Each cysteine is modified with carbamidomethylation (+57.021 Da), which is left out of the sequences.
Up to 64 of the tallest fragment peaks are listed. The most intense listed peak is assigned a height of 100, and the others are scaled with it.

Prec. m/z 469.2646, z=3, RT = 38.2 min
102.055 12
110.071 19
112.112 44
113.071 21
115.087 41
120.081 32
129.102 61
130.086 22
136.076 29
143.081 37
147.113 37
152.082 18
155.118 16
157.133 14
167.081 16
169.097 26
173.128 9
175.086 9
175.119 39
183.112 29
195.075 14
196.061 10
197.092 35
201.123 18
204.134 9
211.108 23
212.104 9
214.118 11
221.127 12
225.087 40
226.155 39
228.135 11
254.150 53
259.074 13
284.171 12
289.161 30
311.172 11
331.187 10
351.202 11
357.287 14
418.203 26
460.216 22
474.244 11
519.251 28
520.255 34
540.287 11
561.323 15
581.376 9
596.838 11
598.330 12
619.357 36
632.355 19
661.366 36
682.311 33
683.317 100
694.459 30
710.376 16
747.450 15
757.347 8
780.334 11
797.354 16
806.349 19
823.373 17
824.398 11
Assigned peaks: 115.09 a_2+ | 175.12 y_1+ | 143.08 b_2+ | 619.36 y_5+ | 120.08 F immonium | 632.36 y_12++ | 747.45 y_6+ | 561.32 y_10++ | 596.84 y_11++ | 214.12 b_3+
Leading candidate: AAAASTSVKPIFSR, probable
Elemental formula: C62H104N18O19; Error: -0.4 ppm; Cleavages seen: 6 of 13; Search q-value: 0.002; From protein: NADH dehydrogenase [ubiquinone] 1 alpha subcomplex subunit 6 (Ndufa6, Q9CQZ5); Measured neutral mass: 1404.772 Da; Termini: one end was not made by the enzyme; Stretches of unproven order: S5-V8, P10-S13

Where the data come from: Sampled organism(s): Mus musculus. Sample details: strain: C57BL/6; material: jejunum enterocytes. The digesting enzyme was trypsin. MS/MS fragmentation: HCD.